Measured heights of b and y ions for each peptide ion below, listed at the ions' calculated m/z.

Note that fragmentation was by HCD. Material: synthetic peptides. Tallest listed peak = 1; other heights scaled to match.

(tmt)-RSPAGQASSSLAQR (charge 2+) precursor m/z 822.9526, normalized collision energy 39
• "175.119","1.00" (y1)
• "303.178","0.09" (y2)
• "374.215","0.12" (y3)
• "386.271","0.73" (b1)
• "449.259","0.06" (b7++)
• "473.303","0.24" (b2)
• "487.299","0.09" (y4)
• "492.775","0.07" (b8++)
• "536.291","0.14" (b9++)
• "574.331","0.08" (y5)
• "579.807","0.56" (b10++)
• "636.349","0.32" (b11++)
• "671.867","0.37" (b12++)
• "698.415","0.07" (b5)
• "735.897","0.37" (b13++)
• "748.395","0.14" (y7)
• "819.432","0.17" (y8)
• "947.490","0.06" (y9)
• "1004.512","0.11" (y10)
• "1071.574","0.07" (b9)
• "1158.606","0.08" (b10)
• "1172.602","0.61" (y12)
• "1259.634","0.57" (y13)
• "1342.728","0.06" (b12)
• "1470.786","0.23" (b13)

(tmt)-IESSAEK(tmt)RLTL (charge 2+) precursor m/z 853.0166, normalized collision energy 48
• "132.102","0.02" (y1)
• "233.150","0.03" (y2)
• "343.254","1.00" (b1)
• "472.297","0.68" (b2)
• "502.335","0.20" (y4)
• "530.340","0.03" (y7++)
• "559.329","0.34" (b3)
• "617.372","0.04" (y9++)
• "646.361","0.41" (b4)
• "680.403","0.03" (b8++)
• "717.398","0.25" (b5)
• "846.441","0.29" (b6)
• "859.593","0.23" (y5)
• "988.635","0.03" (y6)
• "1146.704","0.03" (y8)
• "1203.698","0.05" (b7)
• "1233.736","0.07" (y9)
• "1362.779","0.07" (y10)

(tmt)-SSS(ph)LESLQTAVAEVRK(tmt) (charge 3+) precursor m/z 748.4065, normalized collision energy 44
• "316.226","0.42" (y3++)
• "317.202","0.48" (b1)
• "376.276","1.00" (y1)
• "380.748","0.03" (y4++)
• "404.234","0.24" (b2)
• "416.266","0.03" (y5++)
• "465.800","0.08" (y6++)
• "532.377","0.04" (y2)
• "551.843","0.10" (y8++)
• "615.872","0.11" (y9++)
• "631.445","0.24" (y3)
• "672.414","0.08" (y10++)
• "715.930","0.16" (y11++)
• "760.488","0.08" (y4)
• "780.451","0.06" (y12++)
• "813.359","0.09" (b5)
• "831.525","0.19" (y5)
• "836.993","0.03" (y13++)
• "930.593","0.17" (y6)
• "1001.630","0.19" (y7)
• "1102.678","0.22" (y8)
• "1230.737","0.10" (y9)
• "1343.821","0.06" (y10)
• "1430.853","0.04" (y11)

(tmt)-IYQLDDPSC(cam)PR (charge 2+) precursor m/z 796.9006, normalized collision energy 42
• "175.119","0.06" (y1)
• "272.172","0.13" (y2)
• "343.254","0.27" (b1)
• "432.202","0.02" (y3)
• "506.318","0.14" (b2)
• "519.234","0.02" (y4)
• "616.287","1.00" (y5)
• "634.376","0.14" (b3)
• "731.314","0.04" (y6)
• "747.460","0.03" (b4)
• "862.487","0.07" (b5)
• "977.514","0.10" (b6)
• "1250.547","0.01" (y10)

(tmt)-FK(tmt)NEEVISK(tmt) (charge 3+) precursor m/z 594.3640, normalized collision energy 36
• "367.752","0.09" (b2++)
• "376.276","0.41" (y1)
• "377.239","0.16" (b1)
• "424.773","0.13" (b3++)
• "463.308","0.68" (y2)
• "489.295","0.45" (b4++)
• "553.816","1.00" (b5++)
• "576.392","0.39" (y3)
• "603.350","0.27" (b6++)

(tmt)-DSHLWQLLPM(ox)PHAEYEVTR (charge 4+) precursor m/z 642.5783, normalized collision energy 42
• "175.119","0.18" (y1)
• "276.167","0.04" (y2)
• "285.148","0.42" (b3++)
• "341.690","0.14" (b4++)
• "345.197","0.25" (b1)
• "375.235","0.11" (y3)
• "432.229","0.46" (b2)
• "434.729","0.18" (b5++)
• "498.759","0.59" (b6++)
• "502.743","0.24" (y8++)
• "504.278","0.05" (y4)
• "551.270","0.30" (y9++)
• "555.301","0.18" (b7++)
• "569.288","1.00" (b3)
• "611.843","0.02" (b8++)
• "624.788","0.02" (y10++)
• "667.341","0.16" (y5)
• "673.314","0.05" (y11++)
• "682.372","0.35" (b4)
• "796.384","0.14" (y6)
• "798.398","0.02" (b18+++)
• "867.421","0.34" (y7)
• "996.510","0.02" (b6)
• "1004.480","0.10" (y8)
• "1101.532","0.30" (y9)
• "1109.594","0.01" (b7)
• "1345.620","0.01" (y11)

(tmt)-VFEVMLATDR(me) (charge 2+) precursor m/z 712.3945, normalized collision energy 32
• "189.135","1.00" (y1)
• "304.162","0.03" (y2)
• "329.239","0.59" (b1)
• "405.209","0.03" (y3)
• "476.246","0.04" (y4)
• "476.307","0.12" (b2)
• "589.330","0.06" (y5)
• "605.350","0.27" (b3)
• "704.418","0.33" (b4)
• "720.371","0.11" (y6)
• "819.439","0.11" (y7)
• "835.459","0.21" (b5)
• "1019.580","0.07" (b7)
• "1095.550","0.24" (y9)
• "1120.627","0.03" (b8)
• "1235.654","0.13" (b9)

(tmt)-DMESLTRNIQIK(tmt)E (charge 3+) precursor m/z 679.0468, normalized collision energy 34
• "345.197","1.00" (b1)
• "505.318","1.00" (y2)
• "531.776","0.50" (b7++)
• "605.280","0.50" (b3)
• "618.402","0.50" (y3)
• "692.312","0.50" (b4)
• "715.930","1.00" (y10++)
• "746.461","1.00" (y4)
• "805.396","0.50" (b5)
• "845.972","1.00" (y12++)

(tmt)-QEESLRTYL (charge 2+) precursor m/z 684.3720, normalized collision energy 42
• "132.102","0.08" (y1)
• "295.165","0.20" (y2)
• "358.229","0.52" (b1)
• "441.240","0.06" (y7++)
• "486.769","0.28" (b6++)
• "487.271","0.72" (b2)
• "537.293","0.08" (b7++)
• "552.314","0.12" (y4)
• "616.314","0.69" (b3)
• "618.825","0.05" (b8++)
• "665.398","0.08" (y5)
• "703.346","1.00" (b4)
• "752.430","0.33" (y6)
• "816.430","0.36" (b5)
• "881.473","0.21" (y7)
• "1010.515","0.19" (y8)